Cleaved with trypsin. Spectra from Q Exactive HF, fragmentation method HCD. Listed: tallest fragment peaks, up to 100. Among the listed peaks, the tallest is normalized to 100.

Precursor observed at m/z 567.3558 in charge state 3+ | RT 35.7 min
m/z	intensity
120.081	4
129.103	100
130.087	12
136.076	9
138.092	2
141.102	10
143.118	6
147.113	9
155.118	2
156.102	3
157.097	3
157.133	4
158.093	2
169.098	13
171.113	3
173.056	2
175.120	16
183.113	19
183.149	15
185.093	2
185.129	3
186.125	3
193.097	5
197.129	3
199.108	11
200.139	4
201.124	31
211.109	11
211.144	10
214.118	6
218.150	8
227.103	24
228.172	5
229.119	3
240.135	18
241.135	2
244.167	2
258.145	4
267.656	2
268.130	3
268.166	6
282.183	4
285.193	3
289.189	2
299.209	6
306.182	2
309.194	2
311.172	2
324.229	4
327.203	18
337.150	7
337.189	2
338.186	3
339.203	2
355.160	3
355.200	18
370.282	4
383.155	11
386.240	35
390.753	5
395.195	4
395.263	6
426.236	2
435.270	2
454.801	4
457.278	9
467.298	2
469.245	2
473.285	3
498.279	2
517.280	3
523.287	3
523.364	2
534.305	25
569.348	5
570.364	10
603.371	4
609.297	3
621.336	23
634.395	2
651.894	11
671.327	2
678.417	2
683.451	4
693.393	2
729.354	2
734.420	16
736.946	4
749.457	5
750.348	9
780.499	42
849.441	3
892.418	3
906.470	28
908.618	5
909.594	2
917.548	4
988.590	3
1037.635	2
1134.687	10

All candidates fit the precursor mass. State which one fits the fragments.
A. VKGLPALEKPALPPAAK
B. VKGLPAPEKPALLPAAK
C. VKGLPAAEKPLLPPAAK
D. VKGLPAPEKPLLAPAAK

D fits best.

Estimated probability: 0.99
Identified fragments: y1-H2O = 129.103, y1-NH3 = 130.087, y1 = 147.113, y2-H2O = 200.139, y2-NH3 = 201.124, b2-NH3 = 211.144, y2 = 218.150, b2 = 228.172, internal-APA = 240.135, b3-NH3 = 268.166, internal-LPA = 282.183, b3 = 285.193, y3 = 289.189, internal-KGL = 299.209, internal-APAA = 311.172, internal-PLL = 324.229, internal-PEK-H2O = 337.189, internal-GLPA = 339.203, internal-PEK = 355.200, y4 = 386.240, y8^2 = 390.753, internal-PAPE = 395.195, internal-PLLA = 395.263, internal-APEK = 426.236, y9^2 = 454.801, y5 = 457.278, internal-PAPEK = 523.287, y6 = 570.364, y12^2 = 603.371, y13^2 = 651.894, internal-PEKPLL = 678.417, y7 = 683.451, y15^2 = 736.946, y8 = 780.499, y10 = 1037.635, y11 = 1134.687